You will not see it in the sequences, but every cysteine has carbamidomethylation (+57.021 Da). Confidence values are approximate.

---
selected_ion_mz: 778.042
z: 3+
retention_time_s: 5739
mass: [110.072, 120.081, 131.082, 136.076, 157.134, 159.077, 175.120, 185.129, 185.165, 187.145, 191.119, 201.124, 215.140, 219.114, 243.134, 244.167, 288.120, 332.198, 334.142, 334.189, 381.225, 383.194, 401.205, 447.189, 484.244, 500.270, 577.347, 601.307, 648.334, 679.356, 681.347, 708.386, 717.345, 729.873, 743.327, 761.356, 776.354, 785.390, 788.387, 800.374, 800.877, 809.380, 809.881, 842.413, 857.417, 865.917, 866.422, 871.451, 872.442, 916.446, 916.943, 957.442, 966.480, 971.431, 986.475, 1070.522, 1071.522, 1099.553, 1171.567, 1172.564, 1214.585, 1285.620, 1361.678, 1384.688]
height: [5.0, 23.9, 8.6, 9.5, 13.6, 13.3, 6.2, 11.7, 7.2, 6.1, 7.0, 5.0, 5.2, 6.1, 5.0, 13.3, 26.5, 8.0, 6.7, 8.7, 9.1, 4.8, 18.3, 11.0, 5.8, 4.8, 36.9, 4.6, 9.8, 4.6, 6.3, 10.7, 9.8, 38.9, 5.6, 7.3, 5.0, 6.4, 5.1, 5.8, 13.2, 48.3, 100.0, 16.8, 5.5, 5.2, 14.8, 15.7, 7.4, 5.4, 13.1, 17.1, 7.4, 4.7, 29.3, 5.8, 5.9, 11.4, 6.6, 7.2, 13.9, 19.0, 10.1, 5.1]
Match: LAFADAQACVADIDYMPVHPK
P(correct): 99%
Next best: none close
Modified residues: only the fixed ones
Molecular formula: C104H158N26O31S2
Calculated mass: 2331.1028 Da
Intensity explained: 34%
Backbone bonds with an ion: 14 of 20
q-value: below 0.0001
Precursor neutral mass: 2331.104 Da
Order not shown by the fragments: L1-A2, A4-Q7, P17-V18, P20-K21
Matched peaks: immonium H at 110.072 | immonium F at 120.081 | immonium Y at 136.076 | a2 at 157.134 | b2 at 185.129 | y3(2+) at 191.119 | y2 at 244.167 | b3 at 332.198 | FAD internal at 334.142 | PVH internal at 334.189 | y3 at 381.225 | y5 at 577.347 | y6 at 708.386 | b7 at 717.345 | b8 at 788.387 | y7 at 871.451 | y8 at 986.475 | y9 at 1099.553 | y10 at 1214.585 | y11 at 1285.620 | y12 at 1384.688
Looks chimeric with: SAELVTLPSFDTIDGHGETVSR [z=3] - b2 at 159.077 | y1 at 175.120 | b3 at 288.120 | b4 at 401.205 | b5 at 500.270 | y6 at 648.334 | y7 at 785.390 | y8 at 842.413 | y9 at 957.442 | y10 at 1070.522 | y11 at 1171.567

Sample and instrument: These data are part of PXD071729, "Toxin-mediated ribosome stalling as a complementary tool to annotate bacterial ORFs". The sample was obtained from Mycobacterium tuberculosis H37Rv. The study uses induction of the ribosome-stalling toxin VapC4 in Mycobacterium tuberculosis to find newly synthesized proteins and help annotate open reading frames. A vapC4 expression plasmid was induced (or not) with anhydrotetracycline in a parental strain and a vapBC4 deletion strain, and nascent proteins were labelled and enriched. The sample was digested using trypsin. What were the spectra measured on? Orbitrap Eclipse.